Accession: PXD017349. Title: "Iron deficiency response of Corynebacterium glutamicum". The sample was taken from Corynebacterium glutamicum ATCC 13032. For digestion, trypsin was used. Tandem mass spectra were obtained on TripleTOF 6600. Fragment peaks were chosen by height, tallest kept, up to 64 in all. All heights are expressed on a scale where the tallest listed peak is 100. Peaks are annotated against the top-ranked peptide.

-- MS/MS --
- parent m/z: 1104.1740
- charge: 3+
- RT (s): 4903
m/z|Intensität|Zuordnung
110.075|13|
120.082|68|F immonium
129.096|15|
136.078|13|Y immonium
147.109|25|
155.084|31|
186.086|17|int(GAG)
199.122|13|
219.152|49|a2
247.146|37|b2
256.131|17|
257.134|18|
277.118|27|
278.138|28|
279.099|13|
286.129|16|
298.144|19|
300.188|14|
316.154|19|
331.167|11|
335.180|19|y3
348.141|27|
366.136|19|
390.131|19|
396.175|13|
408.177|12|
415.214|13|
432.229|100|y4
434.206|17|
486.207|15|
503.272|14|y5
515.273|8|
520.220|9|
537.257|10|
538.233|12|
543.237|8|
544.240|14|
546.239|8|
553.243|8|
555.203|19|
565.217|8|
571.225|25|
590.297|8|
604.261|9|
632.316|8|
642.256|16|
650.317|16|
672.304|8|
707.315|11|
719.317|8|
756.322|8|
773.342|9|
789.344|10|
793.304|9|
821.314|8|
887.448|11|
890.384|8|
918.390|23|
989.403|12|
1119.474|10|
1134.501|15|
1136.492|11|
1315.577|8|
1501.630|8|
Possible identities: {"VFEYDSLVVGAGAGQSYFGNDHFAEFAPGMK": "weak, 60%"}